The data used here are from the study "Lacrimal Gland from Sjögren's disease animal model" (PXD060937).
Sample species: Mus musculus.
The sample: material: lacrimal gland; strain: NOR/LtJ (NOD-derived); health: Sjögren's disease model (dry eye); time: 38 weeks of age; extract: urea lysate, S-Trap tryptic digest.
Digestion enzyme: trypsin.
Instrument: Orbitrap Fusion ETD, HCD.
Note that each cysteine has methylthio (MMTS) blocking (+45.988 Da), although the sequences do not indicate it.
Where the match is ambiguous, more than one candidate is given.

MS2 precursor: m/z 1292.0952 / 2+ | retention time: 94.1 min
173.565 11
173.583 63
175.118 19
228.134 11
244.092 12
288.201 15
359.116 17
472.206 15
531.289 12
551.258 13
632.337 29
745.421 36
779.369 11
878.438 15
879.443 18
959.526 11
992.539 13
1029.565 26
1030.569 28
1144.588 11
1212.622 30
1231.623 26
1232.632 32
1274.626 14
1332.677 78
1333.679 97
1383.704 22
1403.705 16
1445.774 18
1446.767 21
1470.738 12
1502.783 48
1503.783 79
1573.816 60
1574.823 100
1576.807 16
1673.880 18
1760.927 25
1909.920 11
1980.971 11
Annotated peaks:
- 175.118: y1
- 228.134: b2
- 288.201: y2
- 472.206: b4
- 531.289: y4
- 632.337: y5
- 745.421: y6
- 959.526: y8
- 1030.569: y9
- 1232.632: y11
- 1333.679: y12
- 1446.767: y13
- 1503.783: y14
- 1574.823: y15
- 1673.880: y16
- 1760.927: y17
- 1909.920: y18
- 1980.971: y19
Peptide: LNEDMACSVAGITSDAN[Deamidated]VLTNELR (prob. 0.95)
Modifications: deamidation on N17; Formula: C104H175N29O41S3; Precursor error: +3.7 ppm; Explained intensity: 51%; Bonds covered: 18 of 23; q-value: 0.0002; From protein: Proteasome subunit alpha type-4 (Psma4, Q9R1P0); Neutral mass: 2582.176 Da; Order not fixed by the main ion series: L1-N2, E3-D4, S14-D15, N17-V18, N21-E22